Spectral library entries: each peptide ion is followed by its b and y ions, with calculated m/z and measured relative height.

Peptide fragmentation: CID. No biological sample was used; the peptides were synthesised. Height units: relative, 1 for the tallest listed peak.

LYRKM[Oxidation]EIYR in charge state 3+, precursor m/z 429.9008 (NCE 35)
[1011.540,0.01] y7
[950.513,0.01] b7
[855.439,0.01] y6
[837.429,0.01] b6
[727.344,0.04] y5
[708.386,0.01] b5
[587.805,1.00] y8++
[580.309,0.26] y4
[561.351,0.20] b4
[557.292,0.10] b8++
[506.274,0.52] y7++
[475.760,0.09] b7++
[451.266,0.22] y3
[433.256,0.01] b3
[428.223,0.01] y6++
[419.218,0.14] b6++
[364.176,0.11] y5++
[354.697,0.10] b5++
[338.182,0.22] y2
[290.658,0.01] y4++
[281.179,0.04] b4++
[277.155,0.03] b2
[226.137,0.01] y3++
[217.132,0.01] b3++
[175.119,0.08] y1

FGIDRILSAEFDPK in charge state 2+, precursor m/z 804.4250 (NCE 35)
[1461.737,0.01] b13
[1460.774,0.01] y13
[1403.753,0.01] y12
[1364.684,1.00] b12
[1290.669,0.01] y11
[1249.658,0.03] b11
[1175.642,0.01] y10
[1102.589,0.08] b10
[1019.541,0.01] y9
[973.547,0.02] b9
[906.457,0.01] y8
[902.509,0.01] b8
[815.477,0.03] b7
[793.373,0.02] y7
[731.372,0.01] b13++
[730.891,0.01] y13++
[706.341,0.01] y6
[702.393,0.01] b6
[702.380,0.01] y12++
[682.846,0.01] b12++
[645.838,0.01] y11++
[635.304,0.01] y5
[625.332,0.01] b11++
[589.309,0.01] b5
[588.325,0.03] y10++
[551.798,0.01] b10++
[510.274,0.01] y9++
[506.261,0.03] y4
[487.277,0.01] b9++
[453.732,0.01] y8++
[451.758,0.01] b8++
[433.208,0.01] b4
[408.242,0.01] b7++
[359.193,0.01] y3
[318.181,0.01] b3
[244.166,0.17] y2

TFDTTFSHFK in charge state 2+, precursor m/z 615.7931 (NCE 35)
[1129.531,0.01] y9
[1084.473,0.09] b9
[982.463,1.00] y8
[937.405,0.09] b8
[867.436,0.36] y7
[800.346,0.01] b7
[766.388,0.24] y6
[713.314,0.03] b6
[665.341,0.26] y5
[566.246,0.04] b5
[565.269,0.16] y9++
[542.740,0.01] b9++
[518.272,0.18] y4
[491.735,0.30] y8++
[469.206,0.01] b8++
[465.198,0.07] b4
[434.222,0.04] y7++
[431.240,0.06] y3
[383.698,0.01] y6++
[364.150,0.15] b3
[333.174,0.01] y5++
[294.181,0.09] y2
[249.123,0.14] b2

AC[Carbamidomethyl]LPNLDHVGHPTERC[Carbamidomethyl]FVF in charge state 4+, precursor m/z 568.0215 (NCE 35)
[1485.706,0.01] y12
[1249.578,0.01] y10
[1214.573,0.01] b11
[1192.557,0.01] y9
[1077.515,0.01] b10
[1055.498,0.05] y8
[1020.493,0.01] b9
[1019.502,0.01] y17++
[1002.962,0.01] b17++
[962.960,0.12] y16++
[958.445,0.01] y7
[929.428,0.01] b16++
[921.425,0.02] b8
[914.433,0.09] y15++
[857.412,0.07] y14++
[857.397,0.07] y6
[849.412,0.01] b15++
[800.870,0.10] y13++
[784.366,0.02] b7
[771.362,0.03] b14++
[743.356,0.12] y12++
[733.347,0.31] y18+++
[728.355,0.04] y5
[702.000,0.49] b18+++
[674.827,1.00] y11++
[669.339,0.13] b6
[668.977,0.13] b17+++
[656.317,0.03] b12++
[625.293,0.25] y10++
[619.954,0.02] b16+++
[609.958,0.11] y15+++
[607.790,0.24] b11++
[596.782,0.02] y9++
[572.254,0.01] y4
[571.944,0.01] y14+++
[556.255,0.07] b5
[528.253,0.37] y8++
[514.577,0.02] b14+++
[479.726,0.01] y7++
[471.563,0.05] b13+++
[461.216,0.01] b8++
[450.220,0.02] y11+++
[442.212,0.02] b4
[429.202,0.02] y6++
[417.198,0.01] y10+++
[412.223,0.01] y3
[398.190,0.01] y9+++
[345.159,0.16] b3
[265.155,0.01] y2
[232.075,0.42] b2
[166.086,0.04] y1

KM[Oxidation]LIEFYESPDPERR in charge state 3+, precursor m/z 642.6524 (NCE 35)
[1595.730,0.03] b13
[1369.634,0.12] b11
[1295.601,0.01] y10
[1157.555,0.02] b9
[1148.533,0.01] y9
[1070.523,0.10] b8
[985.470,0.01] y8
[941.480,0.01] b7
[899.427,1.00] y14++
[876.419,0.04] b14++
[856.427,0.03] y7
[825.910,0.70] y13++
[798.369,0.01] b13++
[778.417,0.02] b6
[769.395,0.29] y6
[769.368,0.29] y12++
[733.847,0.01] b12++
[712.826,0.18] y11++
[685.321,0.01] b11++
[672.342,0.01] y5
[648.304,0.06] y10++
[631.348,0.11] b5
[627.807,0.01] b10++
[579.281,0.01] b9++
[574.770,0.03] y9++
[557.315,0.23] y4
[535.765,0.01] b8++
[502.306,0.02] b4
[493.239,0.01] y8++
[471.244,0.01] b7++
[460.263,0.01] y3
[428.717,0.55] y7++
[389.222,0.01] b3
[385.201,0.03] y6++
[336.675,0.02] y5++
[331.220,0.05] y2
[279.161,0.79] y4++
[276.138,0.02] b2
[230.635,0.01] y3++
[195.114,0.01] b3++

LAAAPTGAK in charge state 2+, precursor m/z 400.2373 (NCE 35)
[686.383,0.08] y8
[653.362,0.01] b8
[615.346,1.00] y7
[582.325,0.01] b7
[544.309,0.14] y6
[525.303,0.01] b6
[473.272,0.31] y5
[424.255,0.01] b5
[376.219,0.01] y4
[343.695,0.02] y8++
[327.203,0.14] b4
[308.177,0.02] y7++
[275.171,0.01] y3
[256.166,0.10] b3
[237.140,0.02] y5++
[218.150,0.01] y2
[185.128,0.35] b2
[147.113,0.01] y1

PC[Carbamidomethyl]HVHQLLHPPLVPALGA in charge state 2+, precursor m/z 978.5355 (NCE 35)
[1698.980,0.01] y16
[1696.910,0.01] b15
[1625.873,0.01] b14
[1561.921,0.04] y15
[1528.821,0.56] b13
[1462.853,0.17] y14
[1429.752,0.08] b12
[1325.794,0.06] y13
[1316.668,0.01] b11
[1219.615,0.04] b10
[1197.735,0.08] y12
[1122.562,1.00] b9
[1084.651,0.07] y11
[985.504,0.10] b8
[971.567,0.03] y10
[934.012,0.23] b17++
[930.009,0.03] y17++
[905.501,0.48] b16++
[872.420,0.10] b7
[849.994,0.11] y16++
[848.959,0.18] b15++
[834.508,0.97] y9
[813.440,0.03] b14++
[781.464,0.01] y15++
[764.914,0.31] b13++
[759.336,0.07] b6
[737.456,0.03] y8
[715.380,0.05] b12++
[663.401,0.01] y13++
[658.838,0.01] b11++
[640.403,0.01] y7
[631.277,0.04] b5
[610.311,0.01] b10++
[599.371,0.01] y12++
[561.785,0.01] b9++
[527.319,0.04] y6
[494.218,0.05] b4
[428.250,0.19] y5
[395.150,0.03] b3
[331.198,0.01] y4